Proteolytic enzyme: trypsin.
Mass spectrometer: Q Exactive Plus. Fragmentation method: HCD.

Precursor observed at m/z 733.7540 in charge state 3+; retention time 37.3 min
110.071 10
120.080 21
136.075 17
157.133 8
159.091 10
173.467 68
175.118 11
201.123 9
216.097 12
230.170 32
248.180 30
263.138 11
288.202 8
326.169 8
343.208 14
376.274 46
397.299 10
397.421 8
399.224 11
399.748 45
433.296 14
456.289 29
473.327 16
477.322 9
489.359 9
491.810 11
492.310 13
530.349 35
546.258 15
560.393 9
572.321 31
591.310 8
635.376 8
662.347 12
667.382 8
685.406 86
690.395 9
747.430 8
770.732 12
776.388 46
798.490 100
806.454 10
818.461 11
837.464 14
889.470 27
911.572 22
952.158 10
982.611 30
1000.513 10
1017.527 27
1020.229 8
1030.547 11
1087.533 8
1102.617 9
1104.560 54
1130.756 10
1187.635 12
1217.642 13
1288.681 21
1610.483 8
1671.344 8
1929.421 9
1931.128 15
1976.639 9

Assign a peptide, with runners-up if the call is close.
(+229.16)-AAEAILIALSQLNASSEIR (0.99)

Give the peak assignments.
175.12 -> y1, 201.12 -> internal LS, 216.10 -> internal SQ, 230.17 -> whole tag, 288.20 -> y2, 572.32 -> b4, 591.31 -> y5, 662.35 -> y6, 685.41 -> b5, 776.39 -> y7, 798.49 -> b6, 889.47 -> y8, 911.57 -> b7, 982.61 -> b8, 1017.53 -> y9, 1087.53 -> y10-NH3, 1104.56 -> y10, 1217.64 -> y11, 1288.68 -> y12

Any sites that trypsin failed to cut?
There are none.